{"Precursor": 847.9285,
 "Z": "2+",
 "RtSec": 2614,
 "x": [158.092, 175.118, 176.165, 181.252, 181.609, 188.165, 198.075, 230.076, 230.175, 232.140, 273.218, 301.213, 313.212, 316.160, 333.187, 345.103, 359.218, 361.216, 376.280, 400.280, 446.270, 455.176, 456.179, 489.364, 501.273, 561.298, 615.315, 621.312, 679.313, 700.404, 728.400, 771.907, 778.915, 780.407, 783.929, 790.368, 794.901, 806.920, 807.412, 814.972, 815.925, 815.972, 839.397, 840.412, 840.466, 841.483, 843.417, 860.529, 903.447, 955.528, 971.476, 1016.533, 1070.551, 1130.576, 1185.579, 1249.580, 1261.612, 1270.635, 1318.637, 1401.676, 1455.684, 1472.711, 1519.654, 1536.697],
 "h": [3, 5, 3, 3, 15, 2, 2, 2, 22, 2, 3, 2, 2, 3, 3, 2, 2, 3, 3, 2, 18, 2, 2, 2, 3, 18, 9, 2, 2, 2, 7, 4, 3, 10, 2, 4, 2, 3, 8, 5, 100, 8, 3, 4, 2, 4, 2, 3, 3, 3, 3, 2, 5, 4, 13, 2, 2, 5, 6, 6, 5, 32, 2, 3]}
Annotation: 175.118 (y1 +R); 232.140 (y2 +G); 333.187 (y3 +T); 446.270 (y4 +I); 561.298 (y5 +D); 790.368 (y7 +ND); 903.447 (y8 +I); 1016.533 (y9 +I); 1130.576 (y10 +N); 1261.612 (y11 +M); 1318.637 (y12 +G); 679.313 (b4); 1249.580 (b9); 158.092 (y1-17); 316.160 (y3-17); 841.483 (b6-64); 1070.551 (b8-64); 1185.579 (b9-64); 815.925 (parent-64(2+))
Peptide call: (tmt)-M(ox)GMNIINDDITGR [98%]
PTMs: a TMT 6/10/11-plex tag on the N-terminus and oxidation on M1; Molecular formula: C66[13C]4H120N19[15N]O24S2; Theoretical neutral mass: 1693.8330 Da; Error: +5.6 ppm; Intensity explained: 48%; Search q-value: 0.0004; Protein: Protein/nucleic acid deglycase HchA (hchA, Q8XB78); Position in protein: 238-250; Measured neutral mass: 1693.842 Da

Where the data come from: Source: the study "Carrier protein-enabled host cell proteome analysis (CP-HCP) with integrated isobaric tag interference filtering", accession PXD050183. The sample was taken from Escherichia coli. Recorded for this sample: strain: DH5-alpha; material: cell lysate digest; medium: LB broth. Digestion of the proteins employed trypsin. Instrument: Orbitrap Fusion, HCD.